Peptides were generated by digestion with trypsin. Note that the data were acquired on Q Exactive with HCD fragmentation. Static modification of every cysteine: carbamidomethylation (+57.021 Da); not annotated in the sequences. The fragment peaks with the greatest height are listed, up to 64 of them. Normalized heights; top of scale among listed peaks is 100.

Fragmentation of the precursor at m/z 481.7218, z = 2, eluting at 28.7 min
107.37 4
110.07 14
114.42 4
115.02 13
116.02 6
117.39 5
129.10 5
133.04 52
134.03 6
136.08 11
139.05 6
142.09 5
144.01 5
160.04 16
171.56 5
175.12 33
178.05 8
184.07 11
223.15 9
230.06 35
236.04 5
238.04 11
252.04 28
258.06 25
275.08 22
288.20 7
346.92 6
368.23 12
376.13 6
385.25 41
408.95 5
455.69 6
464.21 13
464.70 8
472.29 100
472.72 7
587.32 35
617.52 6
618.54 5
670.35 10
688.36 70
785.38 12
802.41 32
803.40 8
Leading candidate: CNTDSPLR
Confidence: 0.99
Competing matches: none
Mods: only the fixed ones
Calculated monoisotopic mass: 961.4287 Da
Explained intensity: 64%
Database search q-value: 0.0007
Precursor neutral mass: 961.429 Da
Ions assigned: a1 = 133.04, y1 = 175.12, b2-NH3 = 258.06, b2 = 275.08, y2 = 288.20, y3-NH3 = 368.23, b3 = 376.13, y3 = 385.25, y4 = 472.29, precursor-H2O++ = 472.72, y5 = 587.32, y6-H2O = 670.35, y6 = 688.36, y7-NH3 = 785.38, y7 = 802.41